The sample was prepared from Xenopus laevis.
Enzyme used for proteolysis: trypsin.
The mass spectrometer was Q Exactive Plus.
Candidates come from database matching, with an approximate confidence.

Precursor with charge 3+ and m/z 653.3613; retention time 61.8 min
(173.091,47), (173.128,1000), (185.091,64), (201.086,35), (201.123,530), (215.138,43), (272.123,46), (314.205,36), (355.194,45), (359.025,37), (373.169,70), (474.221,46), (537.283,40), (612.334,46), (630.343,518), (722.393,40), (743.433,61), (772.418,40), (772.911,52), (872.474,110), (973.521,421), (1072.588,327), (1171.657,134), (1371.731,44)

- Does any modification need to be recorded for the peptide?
  Modifications to report: none.

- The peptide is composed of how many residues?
  Number of residues: 18.

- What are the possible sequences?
  SLLTTAEAVVTEIPKEEK
ID confidence: near certain

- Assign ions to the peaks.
  int(TA) = 173.091, a2 = 173.128, int(AE) = 201.086, b2 = 201.123, int(LT) = 215.138, int(AEA) = 272.123, b3 = 314.205, int(TAEA) = 373.169, y5-18 = 612.334, y5 = 630.343, y6 = 743.433, y14^2 = 772.418, y7 = 872.474, y8 = 973.521, y9 = 1072.588, y10 = 1171.657, y12 = 1371.731

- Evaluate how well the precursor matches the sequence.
  Against the calculated m/z of 653.3613, the error is +0.1 ppm.

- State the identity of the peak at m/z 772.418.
  m/z 772.418 is due to y14^2, that is, the last 14 residues (TAEAVVTEIPKEEK), charge 2+.

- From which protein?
  60 kDa heat shock protein, mitochondrial (hspd1.S, Q6IP60), residues 537 to 554; the same sequence is also encoded elsewhere (other genes: 1).